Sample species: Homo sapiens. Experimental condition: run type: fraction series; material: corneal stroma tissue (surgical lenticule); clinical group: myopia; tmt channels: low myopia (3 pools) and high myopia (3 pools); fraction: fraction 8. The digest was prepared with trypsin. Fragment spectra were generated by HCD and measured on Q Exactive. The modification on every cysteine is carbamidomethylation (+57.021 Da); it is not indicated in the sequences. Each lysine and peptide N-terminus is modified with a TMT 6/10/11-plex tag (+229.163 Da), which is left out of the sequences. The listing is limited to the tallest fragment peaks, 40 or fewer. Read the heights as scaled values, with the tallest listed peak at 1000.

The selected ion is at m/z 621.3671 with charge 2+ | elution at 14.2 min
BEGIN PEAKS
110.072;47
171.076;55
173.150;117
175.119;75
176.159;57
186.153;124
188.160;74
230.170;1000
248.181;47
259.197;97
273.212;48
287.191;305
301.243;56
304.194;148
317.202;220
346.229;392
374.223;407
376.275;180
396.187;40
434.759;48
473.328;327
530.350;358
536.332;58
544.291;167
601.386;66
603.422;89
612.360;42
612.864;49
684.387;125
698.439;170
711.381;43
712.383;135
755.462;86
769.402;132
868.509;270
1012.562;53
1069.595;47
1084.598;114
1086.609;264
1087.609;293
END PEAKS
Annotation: 376.275 y1 +K, 473.328 y2 +P, 530.350 y3 +G, 601.386 y4 +A, 698.439 y5 +P, 755.462 y6 +G, 868.509 y7 +P(+15.99), 434.759 y7(2+), 287.191 b1 +G, 374.223 b2 +S, 544.291 b4 +P(+15.99)G, 712.383 b6 +PA, 769.402 b7 +G, 259.197 a1, 346.229 a2, 684.387 a6, 612.360 precursor-18(2+), 171.076 int(P(+15.99)G), 396.187 int(P(+15.99)GPAG), 230.170 cleaved tag, 612.864 precursor-18(2+) iso1
Possible sequences: {"GSP(+15.99)GPAGPK": "90%"}
Chemical formula: C49[13C]8H94N12[15N]2O16
Calculated monoisotopic mass: 1240.7181 Da
Matched intensity: 69%
Bond coverage: 8 of 8
Protein's organism: Homo sapiens